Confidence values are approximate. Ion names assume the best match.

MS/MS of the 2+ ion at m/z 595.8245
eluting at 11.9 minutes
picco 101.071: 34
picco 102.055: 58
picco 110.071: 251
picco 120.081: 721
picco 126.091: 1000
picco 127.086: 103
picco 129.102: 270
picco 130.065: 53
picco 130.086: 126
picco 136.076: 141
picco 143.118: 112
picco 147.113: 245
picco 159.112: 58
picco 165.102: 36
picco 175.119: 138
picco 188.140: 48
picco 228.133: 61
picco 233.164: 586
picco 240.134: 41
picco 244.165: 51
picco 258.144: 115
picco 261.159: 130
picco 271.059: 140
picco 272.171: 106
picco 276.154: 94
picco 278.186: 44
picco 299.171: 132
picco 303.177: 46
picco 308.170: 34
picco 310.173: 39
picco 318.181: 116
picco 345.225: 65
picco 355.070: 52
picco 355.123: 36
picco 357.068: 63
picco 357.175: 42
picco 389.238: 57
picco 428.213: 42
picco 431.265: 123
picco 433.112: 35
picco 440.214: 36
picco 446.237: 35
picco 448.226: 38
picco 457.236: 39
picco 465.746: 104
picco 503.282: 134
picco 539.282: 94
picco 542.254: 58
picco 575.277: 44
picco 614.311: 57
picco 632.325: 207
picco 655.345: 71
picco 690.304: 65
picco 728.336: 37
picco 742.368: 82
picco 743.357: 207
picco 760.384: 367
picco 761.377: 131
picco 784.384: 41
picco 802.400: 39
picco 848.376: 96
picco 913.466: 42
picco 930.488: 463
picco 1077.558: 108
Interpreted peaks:
101.071	imm. Q
102.055	imm. E
120.081	imm. F
126.091	imm. K(ac)-17
129.102	y1-18
130.086	y1-17
143.118	imm. K(ac)
147.113	y1
228.133	int. NL
233.164	a2
258.144	y2-18
261.159	b2
276.154	y2
299.171	int. K(ac)Q
318.181	int. FK(ac)
357.175	int. ENL
389.238	y3
428.213	int. K(ac)QE
431.265	b3
446.237	int. FK(ac)Q
457.236	y7-17^2
465.746	y7^2
503.282	y4
539.282	y8^2
542.254	int. K(ac)QEN
614.311	y5-18
632.325	y5
742.368	y6-18
743.357	y6-17
760.384	y6
913.466	y7-17
930.488	y7
1077.558	y8
ID: LFK(ac)QENLEK
Chance of being right: 0.99
Elemental formula: C54H87N13O17
Bonds covered: 8 of 8
Protein match: Possible membrane protein (SCO3411, Q9X8J1)
Organism: Streptomyces coelicolor
Precursor neutral mass: 1189.634 Da

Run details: Sample: Streptomyces coelicolor. The study maps lysine acetylation and succinylation in Streptomyces coelicolor and tests how deleting the sirtuin-type deacylases CobB1 and CobB2 changes them. Wild type was profiled for the acetylome, and wild type, ∆SccobB1 and ∆SccobB2 were quantified in three biological replicates after antibody enrichment of acetylated or succinylated peptides. Mycelium from TSB with 50 mM glucose was lysed in urea buffer with deacetylase inhibitors, TCA-precipitated and trypsin-digested. Acetyl- or succinyl-lysine peptides were enriched with antibody beads and run by nanoLC-MS/MS, data-dependent top 20, on a Q Exactive Orbitrap. Sample details: strain: M145; material: mycelium cells; medium: TSB with 50 mM glucose; time: log phase, 2 days. Protease for the digest: trypsin. Acquired on Q Exactive HF-X with HCD.